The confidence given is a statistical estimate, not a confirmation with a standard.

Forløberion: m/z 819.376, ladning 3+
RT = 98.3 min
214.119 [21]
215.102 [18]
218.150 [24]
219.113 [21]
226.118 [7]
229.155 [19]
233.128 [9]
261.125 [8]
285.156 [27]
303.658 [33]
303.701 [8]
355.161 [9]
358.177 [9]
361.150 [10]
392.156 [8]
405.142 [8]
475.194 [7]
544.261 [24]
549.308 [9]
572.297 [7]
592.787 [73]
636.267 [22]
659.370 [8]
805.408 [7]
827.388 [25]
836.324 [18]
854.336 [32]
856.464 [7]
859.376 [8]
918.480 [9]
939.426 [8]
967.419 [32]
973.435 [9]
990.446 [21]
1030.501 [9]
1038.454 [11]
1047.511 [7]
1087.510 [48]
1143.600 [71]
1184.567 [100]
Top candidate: VDSAMYNNYTIPPYYDSMIAK
Est. probability: 90%
Could also be: n/a
Calculated monoisotopic mass: 2455.1076 Da | Matched intensity: 52% | Protein: Biotin carboxylase (IGS65_000110, A0AAX1K2Z3) | Position in protein: 370-390 | Taxon: Streptococcus mutans | Precursor neutral mass: 2455.106 Da
What each peak is: b2 at 215.10, y2 at 218.15, internal-PY-CO at 233.13, internal-PY at 261.13, b4-H2O at 355.16, internal-PPY at 358.18, internal-YNN at 392.16, internal-DSAM at 405.14, y9 2+ at 544.26, y5 at 549.31, y10 2+ at 592.79, internal-PPYYD at 636.27, y7 at 827.39, y8-NH3 at 973.44, y8 at 990.45, y9 at 1087.51, y10 at 1184.57

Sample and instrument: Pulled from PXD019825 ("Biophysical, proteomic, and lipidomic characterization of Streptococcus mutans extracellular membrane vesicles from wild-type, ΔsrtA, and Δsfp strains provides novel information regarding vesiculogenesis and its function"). Origin (species): Streptococcus mutans serotype C. Sample details: material: cytoplasmic membrane; medium: Terleckyj defined medium; genotype: wild type. The protease used was trypsin. The data come from Q Exactive HF.